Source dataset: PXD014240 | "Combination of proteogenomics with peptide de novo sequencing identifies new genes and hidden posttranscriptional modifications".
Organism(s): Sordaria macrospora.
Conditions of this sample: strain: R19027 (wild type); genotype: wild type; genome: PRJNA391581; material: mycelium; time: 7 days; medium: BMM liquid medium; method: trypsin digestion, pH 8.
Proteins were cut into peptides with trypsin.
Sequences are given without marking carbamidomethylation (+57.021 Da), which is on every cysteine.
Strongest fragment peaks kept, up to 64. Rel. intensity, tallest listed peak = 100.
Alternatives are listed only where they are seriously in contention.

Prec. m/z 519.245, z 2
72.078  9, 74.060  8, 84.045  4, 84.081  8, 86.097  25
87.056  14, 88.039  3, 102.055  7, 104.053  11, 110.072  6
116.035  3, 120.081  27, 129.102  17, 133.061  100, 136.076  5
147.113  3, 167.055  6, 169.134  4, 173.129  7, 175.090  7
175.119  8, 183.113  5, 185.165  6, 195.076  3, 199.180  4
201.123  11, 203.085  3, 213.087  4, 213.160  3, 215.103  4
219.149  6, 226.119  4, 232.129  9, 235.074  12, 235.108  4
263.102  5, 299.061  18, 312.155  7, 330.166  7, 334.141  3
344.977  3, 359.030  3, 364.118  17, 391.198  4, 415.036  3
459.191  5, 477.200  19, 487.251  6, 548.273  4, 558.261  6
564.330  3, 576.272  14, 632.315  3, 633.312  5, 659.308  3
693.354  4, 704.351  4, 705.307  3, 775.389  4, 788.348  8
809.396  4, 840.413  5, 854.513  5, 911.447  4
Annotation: {"Imm-T": 74.060, "Imm-E-H2O": 84.045, "Imm-L/I": 86.097, "Imm-N": 87.056, "Imm-E": 102.055, "Imm-M": 104.053, "y1-NH3": 116.035, "y1": 133.061, "internal-TV-CO": 173.129, "internal-TV-H2O": 183.113, "internal-LV-CO": 185.165, "internal-TV": 201.123, "internal-LV": 213.160, "y2-NH3": 215.103, "y2": 232.129, "b2": 235.074, "internal-SEL-H2O": 312.155, "internal-SEL": 330.166, "b3": 364.118, "b4-H2O": 459.191, "b4": 477.200, "a5": 548.273, "b5-H2O": 558.261, "b5": 576.272, "b6": 705.307, "b7-H2O": 788.348}
Putative peptide: M[Oxidation]SELVETVN
Estimated confidence: 0.99
Intensity explained: 59%
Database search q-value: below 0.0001
From protein: Uncharacterized protein (SMACR_07351, A0A8S8ZNR5)
Protein positions: 667-675
Species: Sordaria macrospora